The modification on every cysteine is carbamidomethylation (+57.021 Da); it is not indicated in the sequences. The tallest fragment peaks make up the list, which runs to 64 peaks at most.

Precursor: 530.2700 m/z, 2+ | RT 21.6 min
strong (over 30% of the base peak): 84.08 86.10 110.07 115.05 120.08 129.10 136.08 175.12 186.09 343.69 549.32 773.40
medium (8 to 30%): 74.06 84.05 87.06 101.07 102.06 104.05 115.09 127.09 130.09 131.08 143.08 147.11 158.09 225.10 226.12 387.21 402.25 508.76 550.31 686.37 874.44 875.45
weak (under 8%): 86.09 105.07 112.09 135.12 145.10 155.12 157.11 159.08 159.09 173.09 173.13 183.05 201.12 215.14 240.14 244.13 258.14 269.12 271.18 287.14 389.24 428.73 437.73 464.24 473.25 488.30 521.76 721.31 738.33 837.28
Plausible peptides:
1) [Carbamyl]-AATSHFNIR (secure, 99%)
Mods: carbamylation on the N-terminus
Calculated monoisotopic mass: 1058.5257 Da
Mass error: -0.3 ppm
Bond coverage: 7 of 8
Protein: N-acetylgalactosamine kinase (GALK2, Q01415)
Position in protein: 235-243
Organism: Homo sapiens
What each peak is:
mz,ion
74.06,T immonium
86.10,L/I immonium
87.06,a1
110.07,H immonium
112.09,R-NH3 immonium
115.05,b1
120.08,F immonium
145.10,int AT-CO
157.11,y1-H2O
158.09,a2
173.09,int AT
175.12,y1
186.09,b2
225.10,int SH
269.12,b3-H2O
271.18,y2-NH3
287.14,b3
343.69,y5++
387.21,y6++
402.25,y3
428.73,y7-H2O++
437.73,y7++
464.24,y8-H2O++
473.25,y8++
521.76,p-NH3++
549.32,y4
686.37,y5
773.40,y6
874.44,y7

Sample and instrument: This one is from Homo sapiens. Sample details: material: lung tissue; clinical group: lung squamous cell carcinoma tumor; method: label-free LC-MS/MS, Q Exactive, basic reversed-phase fractionation; fraction: bRPLC fraction 01. Enzyme used for proteolysis: trypsin. The spectra were recorded with HCD fragmentation.